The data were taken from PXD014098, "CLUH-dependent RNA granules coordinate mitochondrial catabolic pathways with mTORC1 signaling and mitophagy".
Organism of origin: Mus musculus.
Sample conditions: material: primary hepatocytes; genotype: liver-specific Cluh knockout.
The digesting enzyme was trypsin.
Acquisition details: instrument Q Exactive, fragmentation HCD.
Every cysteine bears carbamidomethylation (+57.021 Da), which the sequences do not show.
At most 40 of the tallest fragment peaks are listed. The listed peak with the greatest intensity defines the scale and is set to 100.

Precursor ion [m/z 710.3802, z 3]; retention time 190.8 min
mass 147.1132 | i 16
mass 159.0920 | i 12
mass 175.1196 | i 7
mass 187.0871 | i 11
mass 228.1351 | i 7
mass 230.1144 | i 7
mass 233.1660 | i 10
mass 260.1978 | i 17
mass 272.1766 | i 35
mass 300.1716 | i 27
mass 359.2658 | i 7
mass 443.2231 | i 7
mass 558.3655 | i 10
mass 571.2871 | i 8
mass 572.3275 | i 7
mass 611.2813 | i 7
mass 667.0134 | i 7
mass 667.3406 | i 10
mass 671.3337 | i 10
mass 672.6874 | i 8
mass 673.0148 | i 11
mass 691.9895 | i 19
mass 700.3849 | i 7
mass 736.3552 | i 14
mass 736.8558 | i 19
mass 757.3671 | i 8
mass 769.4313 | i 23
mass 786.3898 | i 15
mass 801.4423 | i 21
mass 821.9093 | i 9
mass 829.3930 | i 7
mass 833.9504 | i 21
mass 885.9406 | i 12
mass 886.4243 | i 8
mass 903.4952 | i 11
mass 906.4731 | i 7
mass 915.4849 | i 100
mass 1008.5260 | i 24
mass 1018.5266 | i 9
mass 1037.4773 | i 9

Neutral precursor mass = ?
The calculation (m/z − 1.00728) × 3 returns 2128.119 Da.

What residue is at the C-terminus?
Lysine [K].

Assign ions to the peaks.
y1 at 147.1132, y2 at 260.1978, y3 at 359.2658, y5 at 558.3655, y8 at 903.4952, y9 at 1018.5266, y13++ at 769.4313, y14++ at 833.9504, y15++ at 915.4849, y16++ at 1008.5260, y16+++ at 672.6874, b2 at 300.1716, b6++ at 443.2231, b10++ at 671.3337, b11++ at 736.8558, b12++ at 786.3898, b13++ at 821.9093, b14++ at 885.9406, y15-H2O++ at 906.4731, a2 at 272.1766, int QV at 228.1351, W immonium at 159.0920

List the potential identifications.
IWYEHRLIDDMVAQVLK (prob. 99%)